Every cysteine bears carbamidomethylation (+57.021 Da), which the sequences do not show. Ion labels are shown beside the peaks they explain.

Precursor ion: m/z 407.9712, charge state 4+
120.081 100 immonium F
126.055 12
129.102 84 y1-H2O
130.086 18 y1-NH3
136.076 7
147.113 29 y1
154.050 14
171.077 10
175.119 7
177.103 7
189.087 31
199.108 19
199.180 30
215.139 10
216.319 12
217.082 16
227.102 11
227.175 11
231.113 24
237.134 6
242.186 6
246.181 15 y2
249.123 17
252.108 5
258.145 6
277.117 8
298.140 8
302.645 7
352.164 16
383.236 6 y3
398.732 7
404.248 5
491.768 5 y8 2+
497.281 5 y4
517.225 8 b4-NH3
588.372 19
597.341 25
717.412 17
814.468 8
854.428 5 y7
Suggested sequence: KFEELKDELNHVK
Confidence: 0.99
Precursor mass error: -0.8 ppm | Protein: Kinesin-like protein (EmuJ_001025000, A0A068YK45) | Position in protein: 747-759 | Organism: Echinococcus multilocularis

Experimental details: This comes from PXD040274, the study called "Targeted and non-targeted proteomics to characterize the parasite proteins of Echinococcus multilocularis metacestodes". organism=Echinococcus multilocularis. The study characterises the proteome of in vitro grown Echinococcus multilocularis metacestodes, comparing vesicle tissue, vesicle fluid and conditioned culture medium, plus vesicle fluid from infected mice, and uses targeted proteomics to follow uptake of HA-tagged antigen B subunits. Conditions of this sample: material: metacestode vesicle tissue; method: nanoLC C18, Q Exactive, data-dependent label-free. Proteins were subjected to digestion with trypsin. Tandem mass spectra were obtained by HCD.